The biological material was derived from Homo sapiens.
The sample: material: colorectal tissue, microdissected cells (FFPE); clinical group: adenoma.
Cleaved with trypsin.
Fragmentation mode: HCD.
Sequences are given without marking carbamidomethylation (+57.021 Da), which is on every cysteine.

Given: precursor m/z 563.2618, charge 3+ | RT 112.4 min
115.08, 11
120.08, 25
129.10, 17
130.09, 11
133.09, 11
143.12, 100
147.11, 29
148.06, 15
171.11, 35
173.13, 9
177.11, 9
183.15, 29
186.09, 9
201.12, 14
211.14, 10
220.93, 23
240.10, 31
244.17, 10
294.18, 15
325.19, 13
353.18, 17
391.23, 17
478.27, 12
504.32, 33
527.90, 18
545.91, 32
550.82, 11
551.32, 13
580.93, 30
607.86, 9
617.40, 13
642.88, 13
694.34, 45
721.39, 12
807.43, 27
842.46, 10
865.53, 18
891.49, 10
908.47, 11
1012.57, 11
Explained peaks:
mz,ion
147.11,y1 +K
294.18,y2 +F
391.23,y3 +P
478.27,y4 +S
694.34,y6 +SE
807.43,y7 +L
908.47,y8 +T
171.11,b2 +GI
129.10,y1-H2O
130.09,y1-NH3
143.12,a2
173.13,internal-IS-CO
201.12,internal-IS
120.08,imm F
Peptide call: GISCM[+15.9949]NTTLSESPFK - very high
Elemental formula: C70H114N18O26S2 | Calculated monoisotopic mass: 1686.7593 Da | Precursor mass error: +2.5 ppm | Matched intensity: 47% | From protein: Inorganic pyrophosphatase (PPA1, Q15181) | Organism: Homo sapiens